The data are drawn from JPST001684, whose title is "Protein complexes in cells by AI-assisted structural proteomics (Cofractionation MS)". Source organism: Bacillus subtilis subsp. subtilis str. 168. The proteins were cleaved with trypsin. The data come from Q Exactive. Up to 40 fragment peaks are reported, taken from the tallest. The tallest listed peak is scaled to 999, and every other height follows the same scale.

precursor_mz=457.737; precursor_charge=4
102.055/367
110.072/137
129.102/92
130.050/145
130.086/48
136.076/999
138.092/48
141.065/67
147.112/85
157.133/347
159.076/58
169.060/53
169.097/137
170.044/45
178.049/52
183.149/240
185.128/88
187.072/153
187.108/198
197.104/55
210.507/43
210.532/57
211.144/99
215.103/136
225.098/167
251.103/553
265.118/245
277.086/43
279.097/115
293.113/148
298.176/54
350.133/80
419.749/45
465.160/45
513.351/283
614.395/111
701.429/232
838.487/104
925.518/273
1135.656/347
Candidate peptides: {"VDYEGEPLSHSTPIRK": "99%"}
Theoretical neutral mass: 1826.9163 Da | Explained intensity: 84% | Bonds covered: 8 of 15 | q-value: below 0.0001 | From protein: Agmatinase (speB, P70999) | Protein's organism: Bacillus subtilis | Stretches of unproven order: V1-D2, Y3-E6, P7-L8, P13-R15
Fragment annotation: 147.112 [y1], 513.351 [y4], 614.395 [y5], 701.429 [y6], 838.487 [y7], 419.749 [y7^2+], 925.518 [y8], 1135.656 [y10], 215.103 [b2], 129.102 [y1-H2O], 130.086 [y1-NH3], 187.108 [a2], 159.076 [internal EG-CO], 169.060 [internal EG-H2O], 183.149 [internal PL-CO], 187.072 [internal EG], 197.104 [internal SH-CO], 211.144 [internal PL], 225.098 [internal SH], 251.103 [internal DY-CO], 265.118 [internal YE-CO], 279.097 [internal DY], 293.113 [internal YE], 298.176 [internal PLS], 350.133 [internal YEG], 465.160 [internal DYEG], 102.055 [imm E], 110.072 [imm H], 136.076 [imm Y]